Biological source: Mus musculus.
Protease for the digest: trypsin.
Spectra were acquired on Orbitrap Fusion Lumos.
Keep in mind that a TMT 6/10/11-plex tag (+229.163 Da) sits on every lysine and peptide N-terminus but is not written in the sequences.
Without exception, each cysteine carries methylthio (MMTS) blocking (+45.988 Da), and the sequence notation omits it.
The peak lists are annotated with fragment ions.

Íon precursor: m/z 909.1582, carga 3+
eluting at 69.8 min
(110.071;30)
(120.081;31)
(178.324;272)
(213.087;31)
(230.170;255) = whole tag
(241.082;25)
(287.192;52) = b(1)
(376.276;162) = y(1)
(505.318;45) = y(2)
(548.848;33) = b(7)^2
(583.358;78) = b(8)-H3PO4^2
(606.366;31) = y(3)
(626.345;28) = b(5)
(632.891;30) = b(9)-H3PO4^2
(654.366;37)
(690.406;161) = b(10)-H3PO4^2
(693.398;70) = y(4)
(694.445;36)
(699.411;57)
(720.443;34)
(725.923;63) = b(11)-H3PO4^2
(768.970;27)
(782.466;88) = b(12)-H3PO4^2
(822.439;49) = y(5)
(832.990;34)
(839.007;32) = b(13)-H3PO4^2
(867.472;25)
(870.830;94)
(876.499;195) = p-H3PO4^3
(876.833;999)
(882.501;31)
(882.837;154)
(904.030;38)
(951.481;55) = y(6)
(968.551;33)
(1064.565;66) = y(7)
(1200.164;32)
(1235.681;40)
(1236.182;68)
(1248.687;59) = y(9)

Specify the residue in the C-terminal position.
That is lysine (K).

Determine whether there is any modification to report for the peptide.
Affirmative: phosphorylation on S8.

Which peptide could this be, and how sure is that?
GPAGNLKS[Phospho]VDAILEESTEK
Assignment confidence: very strong